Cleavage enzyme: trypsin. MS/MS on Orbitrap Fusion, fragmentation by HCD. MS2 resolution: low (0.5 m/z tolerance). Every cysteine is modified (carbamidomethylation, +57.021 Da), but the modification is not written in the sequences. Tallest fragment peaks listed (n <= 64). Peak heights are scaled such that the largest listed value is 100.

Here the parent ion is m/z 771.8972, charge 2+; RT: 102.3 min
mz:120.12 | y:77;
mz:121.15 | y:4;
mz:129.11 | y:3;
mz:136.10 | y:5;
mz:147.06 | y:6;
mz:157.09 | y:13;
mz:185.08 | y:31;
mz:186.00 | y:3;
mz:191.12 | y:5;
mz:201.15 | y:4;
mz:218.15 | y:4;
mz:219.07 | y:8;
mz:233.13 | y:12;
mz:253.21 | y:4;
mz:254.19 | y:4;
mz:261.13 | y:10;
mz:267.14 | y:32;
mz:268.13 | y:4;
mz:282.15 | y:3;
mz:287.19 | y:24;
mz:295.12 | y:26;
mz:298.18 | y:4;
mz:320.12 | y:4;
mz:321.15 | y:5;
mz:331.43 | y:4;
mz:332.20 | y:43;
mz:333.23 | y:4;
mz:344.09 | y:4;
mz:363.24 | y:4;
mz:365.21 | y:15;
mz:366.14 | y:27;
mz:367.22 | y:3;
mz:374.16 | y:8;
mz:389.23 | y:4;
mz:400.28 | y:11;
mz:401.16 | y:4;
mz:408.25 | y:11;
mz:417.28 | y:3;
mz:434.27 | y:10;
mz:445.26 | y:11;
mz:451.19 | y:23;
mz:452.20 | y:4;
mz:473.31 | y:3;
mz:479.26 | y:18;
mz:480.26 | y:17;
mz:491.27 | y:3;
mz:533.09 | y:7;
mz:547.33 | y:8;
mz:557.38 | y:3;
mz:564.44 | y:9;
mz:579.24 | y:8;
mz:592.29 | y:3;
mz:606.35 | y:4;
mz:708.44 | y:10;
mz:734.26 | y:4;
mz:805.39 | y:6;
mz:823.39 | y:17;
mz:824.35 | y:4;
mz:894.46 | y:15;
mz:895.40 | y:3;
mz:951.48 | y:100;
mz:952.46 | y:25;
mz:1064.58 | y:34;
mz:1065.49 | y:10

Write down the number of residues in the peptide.
14 amino acid residues.

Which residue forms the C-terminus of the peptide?
K, lysine.

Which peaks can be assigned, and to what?
147.06 is y(1) +K, 218.15 is y(2) +A, 365.21 is y(3) +F, 480.26 is y(4) +D, 579.24 is y(5) +V, 708.44 is y(6) +E, 823.39 is y(7) +D, 894.46 is y(8) +A, 951.48 is y(9) +G, 1064.58 is y(10) +L, 606.35 is y(11)(2+) +F, 185.08 is b(2) +LA, 332.20 is b(3) +F, 479.26 is b(4) +F, 592.29 is b(5) +L, 129.11 is y(1)-18, 201.15 is y(2)-17, 805.39 is y(7)-18, 157.09 is a(2), 451.19 is a(4), 564.44 is a(5), 120.12 is Imm-F, 824.35 is y(7) 13C, 895.40 is y(8) 13C, 952.46 is y(9) 13C, 1065.49 is y(10) 13C

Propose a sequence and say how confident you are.
LAFFLGADEVDFAK 0.99

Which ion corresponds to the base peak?
m/z 951.48 = y(9); the last 9 residues (GADEVDFAK), charge 1+.